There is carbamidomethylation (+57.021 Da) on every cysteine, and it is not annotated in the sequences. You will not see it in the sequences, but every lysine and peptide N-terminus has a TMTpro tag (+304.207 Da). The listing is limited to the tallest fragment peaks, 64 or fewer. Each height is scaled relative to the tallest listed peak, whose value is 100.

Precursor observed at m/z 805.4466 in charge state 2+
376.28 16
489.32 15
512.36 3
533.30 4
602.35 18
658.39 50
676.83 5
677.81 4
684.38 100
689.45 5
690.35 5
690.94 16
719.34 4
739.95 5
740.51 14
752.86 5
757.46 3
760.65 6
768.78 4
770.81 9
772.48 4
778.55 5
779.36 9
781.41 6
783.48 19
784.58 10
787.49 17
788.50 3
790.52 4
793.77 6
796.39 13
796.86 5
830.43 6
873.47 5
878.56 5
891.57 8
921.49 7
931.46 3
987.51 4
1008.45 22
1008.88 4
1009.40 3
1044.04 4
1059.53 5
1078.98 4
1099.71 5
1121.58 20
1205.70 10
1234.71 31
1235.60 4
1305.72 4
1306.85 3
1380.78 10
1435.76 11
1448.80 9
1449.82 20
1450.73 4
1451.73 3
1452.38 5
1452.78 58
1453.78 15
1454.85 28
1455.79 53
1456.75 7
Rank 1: ALLSTTWQTER
Reliability: 99%
Modified residues: only the fixed ones | Monoisotopic mass: 1608.8796 Da | Error: -0.6 ppm | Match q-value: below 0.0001 | Neutral mass: 1608.879 Da | Stretches of unproven order: T9-E10
Peak annotations: {"b1+": 376.28, "b2+": 489.32, "y4+": 533.30, "b3+": 602.35, "b4+": 689.45, "y5+": 719.34, "b5-H2O+": 772.48, "b5+": 790.52, "p-H2O++": 796.39, "b6-H2O+": 873.47, "b6+": 891.57, "y7+": 921.49, "y8+": 1008.45, "b7-H2O+": 1059.53, "y9+": 1121.58, "b8+": 1205.70, "y10+": 1234.71, "y10+ 13C": 1235.60, "b10+": 1435.76}

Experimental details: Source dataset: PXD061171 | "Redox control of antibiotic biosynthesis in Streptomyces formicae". The sample comes from Streptomyces formicae. Cleaved with trypsin. Note that the data were acquired on Orbitrap Eclipse with CID fragmentation. Low-resolution MS/MS; allow 0.5 m/z on fragment masses.